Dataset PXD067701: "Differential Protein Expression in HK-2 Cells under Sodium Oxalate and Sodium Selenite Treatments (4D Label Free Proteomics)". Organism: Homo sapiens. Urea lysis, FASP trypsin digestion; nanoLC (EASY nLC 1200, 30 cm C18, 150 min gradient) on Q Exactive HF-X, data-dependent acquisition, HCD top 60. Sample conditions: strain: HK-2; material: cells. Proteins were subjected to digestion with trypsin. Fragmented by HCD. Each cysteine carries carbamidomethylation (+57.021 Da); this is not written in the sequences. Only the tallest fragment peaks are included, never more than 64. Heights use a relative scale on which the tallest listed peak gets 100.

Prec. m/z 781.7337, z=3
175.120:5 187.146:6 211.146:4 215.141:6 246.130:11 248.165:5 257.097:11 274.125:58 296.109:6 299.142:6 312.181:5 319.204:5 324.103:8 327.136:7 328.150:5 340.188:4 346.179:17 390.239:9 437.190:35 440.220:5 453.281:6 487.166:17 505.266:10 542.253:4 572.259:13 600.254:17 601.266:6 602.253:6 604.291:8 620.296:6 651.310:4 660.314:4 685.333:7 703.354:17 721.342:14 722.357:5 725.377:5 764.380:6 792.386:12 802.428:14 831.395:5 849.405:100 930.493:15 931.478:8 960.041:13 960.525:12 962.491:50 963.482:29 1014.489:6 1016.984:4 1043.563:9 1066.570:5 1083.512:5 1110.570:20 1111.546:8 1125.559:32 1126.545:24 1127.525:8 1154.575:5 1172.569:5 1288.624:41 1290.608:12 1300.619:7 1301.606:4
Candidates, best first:
  YQQHQESLSAQLQVVYEHR | good
Elemental formula: C102H155N31O33
Monoisotopic mass: 2342.1404 Da
Intensity explained: 26%
Bond coverage: 9 of 18
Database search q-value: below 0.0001
Protein match: Golgi integral membrane protein 4 (GOLIM4, O00461)
Protein positions: 50-68
Order not shown by the fragments: Y1-Q3, H4-L8, S9-Q11, Y16-E17
Labelled peaks: 175.120 (y1), 312.181 (y2), 604.291 (y4), 703.354 (y5), 802.428 (y6), 930.493 (y7), 1043.563 (y8), 962.491 (y16++), 1014.489 (b8), 1300.619 (b11), 685.333 (y5-H2O), 1154.575 (y9-NH3), 274.125 (b2-H2O), 1083.512 (b9-H2O), 542.253 (b9-H2O++)
Probably co-isolated: LCYYIGATDDAATK (2+, m/z 781.37): 390.239 (y4), 437.190 (b3), 505.266 (y5), 600.254 (b4), 620.296 (y6), 721.342 (y7), 849.405 (y9), 1288.624 (y12)